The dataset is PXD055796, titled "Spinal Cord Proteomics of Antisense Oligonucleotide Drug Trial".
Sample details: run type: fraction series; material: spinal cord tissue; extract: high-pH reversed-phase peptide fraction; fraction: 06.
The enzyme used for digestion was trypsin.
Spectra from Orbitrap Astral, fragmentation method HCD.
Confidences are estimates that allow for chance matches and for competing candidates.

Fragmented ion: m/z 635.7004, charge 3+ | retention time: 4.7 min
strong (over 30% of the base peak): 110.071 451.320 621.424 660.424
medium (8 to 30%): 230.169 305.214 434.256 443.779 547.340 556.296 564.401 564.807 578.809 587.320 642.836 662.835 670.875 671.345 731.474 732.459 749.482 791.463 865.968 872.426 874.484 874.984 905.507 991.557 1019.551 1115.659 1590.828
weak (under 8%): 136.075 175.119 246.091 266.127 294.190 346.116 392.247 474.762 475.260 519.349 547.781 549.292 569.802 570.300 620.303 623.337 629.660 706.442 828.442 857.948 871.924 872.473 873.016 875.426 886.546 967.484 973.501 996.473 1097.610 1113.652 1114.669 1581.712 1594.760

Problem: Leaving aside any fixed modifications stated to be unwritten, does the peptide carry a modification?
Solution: Yes, a TMTpro tag on the N-terminus and a TMTpro tag on K11.

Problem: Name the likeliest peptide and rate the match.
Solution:
  [+304.2071]-ELLMNNHQGIK[+304.2071] [0.99]

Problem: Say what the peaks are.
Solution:
110.071  immonium H
246.091  int. MN
305.214  tag ion
434.256  b1
443.779  y5^2+
451.320  y1
519.349  a2
547.340  b2
564.401  y2
569.802  b7-H2O^2+
570.300  b7-NH3^2+
578.809  b7^2+
621.424  y3
623.337  y8^2+
642.836  b8^2+
660.424  b3
662.835  b9-NH3^2+
671.345  b9^2+
731.474  y4-H2O
732.459  y4-NH3
749.482  y4
791.463  b4
886.546  y5
905.507  b5
991.557  a6
1019.551  b6

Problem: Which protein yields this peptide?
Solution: Spectrin beta chain, non-erythrocytic 1 (SPTBN1, Q01082), residues 1947 to 1957.

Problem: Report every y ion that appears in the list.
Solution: y1, y2, y3, y4, y5 and y8.